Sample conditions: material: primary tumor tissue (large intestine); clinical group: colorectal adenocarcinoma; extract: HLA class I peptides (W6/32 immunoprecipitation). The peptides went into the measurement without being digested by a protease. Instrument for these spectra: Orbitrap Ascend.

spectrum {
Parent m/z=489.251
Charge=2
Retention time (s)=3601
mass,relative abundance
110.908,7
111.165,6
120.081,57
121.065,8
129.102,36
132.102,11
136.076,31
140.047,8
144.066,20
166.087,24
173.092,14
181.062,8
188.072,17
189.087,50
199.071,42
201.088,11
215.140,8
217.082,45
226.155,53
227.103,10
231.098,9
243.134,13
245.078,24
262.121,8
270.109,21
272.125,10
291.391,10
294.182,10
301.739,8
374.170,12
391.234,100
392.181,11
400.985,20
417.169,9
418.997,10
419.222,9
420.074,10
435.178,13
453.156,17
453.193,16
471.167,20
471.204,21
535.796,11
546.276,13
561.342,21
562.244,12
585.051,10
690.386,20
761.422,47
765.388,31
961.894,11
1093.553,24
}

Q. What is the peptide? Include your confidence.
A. DTAEAVPKF
Confidence: 99%

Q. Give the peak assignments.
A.
y1: 166.087
y2: 294.182
y3: 391.234
y5: 561.342
y6: 690.386
y7: 761.422
b2: 217.082
b2-H2O: 199.071
b3-H2O: 270.109
a2: 189.087
internal TA: 173.092
internal AE: 201.088
internal PK: 226.155
internal AEA: 272.125
F immonium: 120.081

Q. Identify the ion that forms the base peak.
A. The identity of the m/z 391.234 peak is y3: the last 3 residues (PKF), charge 1+.

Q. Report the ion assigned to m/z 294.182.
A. At m/z 294.182: y2, corresponding to the last 2 residues (KF), charge 1+.

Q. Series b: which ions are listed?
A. b2.

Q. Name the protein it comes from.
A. RNA guanine-N7 methyltransferase activating subunit (RAMAC, Q9BTL3), residues 3 to 11.